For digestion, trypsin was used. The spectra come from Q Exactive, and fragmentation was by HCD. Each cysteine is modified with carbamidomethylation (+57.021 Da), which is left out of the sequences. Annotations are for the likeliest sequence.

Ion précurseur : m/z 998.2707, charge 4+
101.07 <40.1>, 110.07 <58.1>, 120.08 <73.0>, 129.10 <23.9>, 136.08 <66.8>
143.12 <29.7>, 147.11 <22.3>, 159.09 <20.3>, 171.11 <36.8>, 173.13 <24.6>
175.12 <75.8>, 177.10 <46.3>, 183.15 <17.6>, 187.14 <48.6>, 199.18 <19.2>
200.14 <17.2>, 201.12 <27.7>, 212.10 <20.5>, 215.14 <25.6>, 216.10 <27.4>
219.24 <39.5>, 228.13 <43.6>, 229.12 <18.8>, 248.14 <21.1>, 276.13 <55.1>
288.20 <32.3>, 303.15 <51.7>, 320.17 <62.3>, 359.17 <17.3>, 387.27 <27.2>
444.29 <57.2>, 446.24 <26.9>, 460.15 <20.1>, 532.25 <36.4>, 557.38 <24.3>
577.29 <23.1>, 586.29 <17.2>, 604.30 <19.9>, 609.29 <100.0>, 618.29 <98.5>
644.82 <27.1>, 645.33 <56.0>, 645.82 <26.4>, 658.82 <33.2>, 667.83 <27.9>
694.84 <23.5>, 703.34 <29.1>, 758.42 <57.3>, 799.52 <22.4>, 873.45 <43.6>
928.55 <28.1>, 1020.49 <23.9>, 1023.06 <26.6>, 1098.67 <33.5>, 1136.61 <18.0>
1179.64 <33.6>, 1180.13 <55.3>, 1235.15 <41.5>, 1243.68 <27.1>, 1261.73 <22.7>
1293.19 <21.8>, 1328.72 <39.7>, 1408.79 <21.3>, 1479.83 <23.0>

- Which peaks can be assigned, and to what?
  m/z 175.12: y1 +R
m/z 288.20: y2 +I
m/z 387.27: y3 +V
m/z 444.29: y4 +G
m/z 557.38: y5 +I
m/z 799.52: y6 +K[GG]
m/z 928.55: y7 +E
m/z 1098.67: y9 +VA
m/z 1261.73: y10 +Y
m/z 1408.79: y11 +F
m/z 1479.83: y12 +A
m/z 1179.64: y20++
m/z 1243.68: y21++ +Q
m/z 1293.19: y22++ +V
m/z 1328.72: y23++ +A
m/z 320.17: b2 +YR
m/z 532.25: b4 +PD
m/z 758.42: b6 +LI
m/z 873.45: b7 +D
m/z 1020.49: b8 +M[Oxidation]
m/z 618.29: b10++ +NT
m/z 667.83: b11++ +V
m/z 703.34: b12++ +A
m/z 1235.15: y21-NH3++
m/z 303.15: b2-NH3
m/z 609.29: b10-H2O++
m/z 658.82: b11-H2O++
m/z 694.84: b12-NH3++
m/z 143.12: int(VA-CO)
m/z 171.11: int(VA)
m/z 173.13: int(TV-CO)
m/z 200.14: int(VQ-CO)
m/z 201.12: int(TV)
m/z 216.10: int(NT)
m/z 228.13: int(VQ)
m/z 229.12: int(DL)
m/z 101.07: imm. Q
m/z 110.07: imm. H
m/z 120.08: imm. F
m/z 136.08: imm. Y
m/z 1180.13: y20++ isotope

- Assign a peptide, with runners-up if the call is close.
  YRPDLIDM[Oxidation]NTVAVQSNLANLEHAFYVAEK[GG]IGVIR
Posterior probability: 99%

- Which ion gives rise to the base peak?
  At m/z 609.29 the ion is b10-H2O++, which denotes the first 10 residues (YRPDLIDMNT), charge 2+ after loss of water.

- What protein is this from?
  Dystonin (DST, Q03001), residues 193 to 226.

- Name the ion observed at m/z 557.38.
  The ion y5 gives the peak at m/z 557.38; it corresponds to the last 5 residues (IGVIR), charge 1+.

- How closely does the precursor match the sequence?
  The calculated m/z equals 998.2690; accordingly, the error equals +1.7 ppm.